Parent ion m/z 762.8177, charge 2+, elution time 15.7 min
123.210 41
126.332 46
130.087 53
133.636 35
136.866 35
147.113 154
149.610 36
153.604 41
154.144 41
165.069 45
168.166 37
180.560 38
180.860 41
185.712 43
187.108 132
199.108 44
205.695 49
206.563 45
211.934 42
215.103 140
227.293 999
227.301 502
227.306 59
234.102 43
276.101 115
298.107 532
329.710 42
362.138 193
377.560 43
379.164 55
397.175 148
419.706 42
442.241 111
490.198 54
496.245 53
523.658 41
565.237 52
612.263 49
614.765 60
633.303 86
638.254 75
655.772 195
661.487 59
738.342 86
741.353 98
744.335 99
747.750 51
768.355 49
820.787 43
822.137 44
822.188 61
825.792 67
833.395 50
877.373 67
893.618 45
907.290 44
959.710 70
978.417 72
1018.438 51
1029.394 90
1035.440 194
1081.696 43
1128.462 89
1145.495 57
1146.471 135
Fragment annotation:
| m/z | ion |
|---|---|
| 147.113 | y1 +K |
| 298.107 | y2 +C[+47.9847] |
| 397.175 | y3 +V |
| 496.245 | y4 +V |
| 633.303 | y5 +H |
| 877.373 | y7 +DE |
| 978.417 | y8 +T |
| 1035.440 | y9 +G |
| 655.772 | y11++ +M[+15.9949]Q |
| 215.103 | b2 +DV |
| 362.138 | b3 +M[+15.9949] |
| 490.198 | b4 +Q |
| 1029.394 | b9 |
| 1128.462 | b10 +V |
| 130.087 | y1-NH3 |
| 379.164 | y3-H2O |
| 744.335 | y6-H2O |
| 1145.495 | y10-H2O |
| 1146.471 | y10-NH3 |
| 187.108 | a2 |
| 276.101 | internal M[+15.9949]Q |
Candidate: DVM[+15.9949]QGTDEHVVC[+47.9847]K (prob. 0.90)
Calculated monoisotopic mass: 1523.6232 Da
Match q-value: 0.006
Neutral mass: 1523.621 Da
Order not shown by the fragments: D1-V2, D7-E8

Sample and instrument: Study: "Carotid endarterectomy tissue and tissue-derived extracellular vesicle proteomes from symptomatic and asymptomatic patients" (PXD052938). The sample originates from Homo sapiens. enzyme=trypsin. The peptide ions were fragmented by HCD; the mass spectrometer was Orbitrap Exploris 480.